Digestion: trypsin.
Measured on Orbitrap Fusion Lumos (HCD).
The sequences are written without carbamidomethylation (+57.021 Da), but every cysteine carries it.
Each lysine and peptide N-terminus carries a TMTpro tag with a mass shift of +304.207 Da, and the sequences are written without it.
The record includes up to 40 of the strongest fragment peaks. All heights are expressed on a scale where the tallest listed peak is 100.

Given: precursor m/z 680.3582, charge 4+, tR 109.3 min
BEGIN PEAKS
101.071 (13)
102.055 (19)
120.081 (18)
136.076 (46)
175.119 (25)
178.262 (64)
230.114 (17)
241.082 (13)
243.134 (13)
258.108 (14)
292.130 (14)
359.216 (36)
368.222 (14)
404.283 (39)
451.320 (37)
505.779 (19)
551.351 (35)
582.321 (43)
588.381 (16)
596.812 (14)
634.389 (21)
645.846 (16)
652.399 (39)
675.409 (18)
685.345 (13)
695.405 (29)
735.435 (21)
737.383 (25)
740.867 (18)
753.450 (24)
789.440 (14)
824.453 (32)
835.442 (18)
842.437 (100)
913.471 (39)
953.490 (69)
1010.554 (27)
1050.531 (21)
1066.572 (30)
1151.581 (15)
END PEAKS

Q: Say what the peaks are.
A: y1 +K 451.320 | y2 +H 588.381 | y3 +S 675.409 | y4 +C 835.442 | y8(2+) 645.846 | b2 +YN 582.321 | b3 +L 695.405 | b4 +E 824.453 | b5 +E 953.490 | b6 +L 1066.572 | imm. Q 101.071 | imm. E 102.055 | imm. Y 136.076

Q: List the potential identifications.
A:
#1 YNLEELYQAVENLCSHK: very strong, 99%
Likely co-fragmented peptide: VFTTQELVQAFTHAPAALEADR/4 at m/z 680.61, with y1 175.119 | b2 551.351 | b3 652.399 | b4 753.450 | y8 842.437 | y9 913.471 | b6 1010.554 | y10 1050.531 | y11 1151.581